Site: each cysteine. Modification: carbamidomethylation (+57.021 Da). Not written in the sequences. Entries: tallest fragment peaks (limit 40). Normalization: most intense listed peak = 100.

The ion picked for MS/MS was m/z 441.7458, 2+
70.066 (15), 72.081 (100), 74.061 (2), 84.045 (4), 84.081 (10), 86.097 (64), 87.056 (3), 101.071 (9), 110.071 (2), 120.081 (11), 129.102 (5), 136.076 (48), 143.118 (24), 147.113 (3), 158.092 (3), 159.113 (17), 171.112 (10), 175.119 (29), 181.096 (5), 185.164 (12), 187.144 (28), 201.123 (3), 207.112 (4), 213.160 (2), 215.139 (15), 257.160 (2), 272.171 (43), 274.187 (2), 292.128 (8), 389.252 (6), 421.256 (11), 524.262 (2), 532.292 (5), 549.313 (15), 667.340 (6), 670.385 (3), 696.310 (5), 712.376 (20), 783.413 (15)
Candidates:
  VAYQFVR: 99%
PTMs: none
Formula: C42H63N11O10
Mass error: +1.3 ppm
Explained intensity: 56%
Bonds covered: 6 of 6
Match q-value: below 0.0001
Protein: Dicarboxylate transporter 1, chloroplastic (DIT1, Q9LXV3)
Identified fragments:
72.081	V immonium
84.045	Q-NH3 immonium
101.071	Q immonium
120.081	F immonium
136.076	Y immonium
143.118	a2
158.092	y1-NH3
171.112	b2
175.119	y1
257.160	y2-NH3
274.187	y2
292.128	internal YQ
421.256	y3
532.292	y4-NH3
549.313	y4
712.376	y5
783.413	y6

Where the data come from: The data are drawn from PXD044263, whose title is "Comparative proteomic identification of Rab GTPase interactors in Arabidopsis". organism=Arabidopsis thaliana. Conditions of this sample: strain: Col-0; material: roots; treatment: naphthyl acetic acid; dose: 5 µM; time: 3 days after treatment (17 days growth); medium: 0.3x Murashige and Skoog, 1% sucrose, liquid; extract: anti-GFP co-immunoprecipitation of crosslinked microsomes. Enzyme: trypsin. Data were collected on Q Exactive.